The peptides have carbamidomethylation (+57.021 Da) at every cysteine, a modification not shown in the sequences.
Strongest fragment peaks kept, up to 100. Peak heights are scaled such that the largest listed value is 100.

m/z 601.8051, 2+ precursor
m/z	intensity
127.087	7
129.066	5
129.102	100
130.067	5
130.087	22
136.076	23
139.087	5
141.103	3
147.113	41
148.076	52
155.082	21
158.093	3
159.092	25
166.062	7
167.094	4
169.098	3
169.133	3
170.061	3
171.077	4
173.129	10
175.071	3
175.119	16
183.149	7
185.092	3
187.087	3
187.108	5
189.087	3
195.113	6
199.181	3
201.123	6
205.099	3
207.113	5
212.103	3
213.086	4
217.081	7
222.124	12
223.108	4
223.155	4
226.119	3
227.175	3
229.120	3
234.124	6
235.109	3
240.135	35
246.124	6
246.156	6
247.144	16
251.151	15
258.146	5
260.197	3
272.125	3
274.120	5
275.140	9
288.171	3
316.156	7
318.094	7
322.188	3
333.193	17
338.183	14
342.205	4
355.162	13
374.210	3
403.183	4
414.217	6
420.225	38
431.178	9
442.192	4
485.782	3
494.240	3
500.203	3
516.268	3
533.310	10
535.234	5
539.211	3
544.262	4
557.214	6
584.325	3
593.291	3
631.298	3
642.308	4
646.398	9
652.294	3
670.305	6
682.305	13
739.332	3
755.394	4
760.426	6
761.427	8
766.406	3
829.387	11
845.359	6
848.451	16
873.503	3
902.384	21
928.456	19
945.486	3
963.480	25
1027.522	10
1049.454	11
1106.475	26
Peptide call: EKN[Ammonia-loss]SDLISWK - 90%
Modifications: ammonia loss on N3; Calculated monoisotopic mass: 1201.5979 Da; Precursor mass error: -1.9 ppm; Bonds covered: 8 of 9; Residues whose order the peaks leave open: E1-K2
Assigned peaks: 129.102 = y1-H2O, 130.087 = y1-NH3, 147.113 = y1, 159.092 = imm(W), 240.135 = b2-H2O, 258.146 = b2, 333.193 = y2, 342.205 = int DLI, 355.162 = b3, 420.225 = y3, 442.192 = b4, 533.310 = y4, 539.211 = b5-H2O, 557.214 = b5, 593.291 = precursor-NH3²⁺, 642.308 = a6, 646.398 = y5, 652.294 = b6-H2O, 670.305 = b6, 761.427 = y6, 848.451 = y7

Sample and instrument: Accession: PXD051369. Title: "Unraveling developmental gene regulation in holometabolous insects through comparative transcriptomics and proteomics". The sample is from Bombyx mori. Sample details: material: whole animal; time: egg, freshly laid (white); stage: egg. Proteolysis: trypsin. Recorded with HCD fragmentation (instrument: Orbitrap Exploris 480).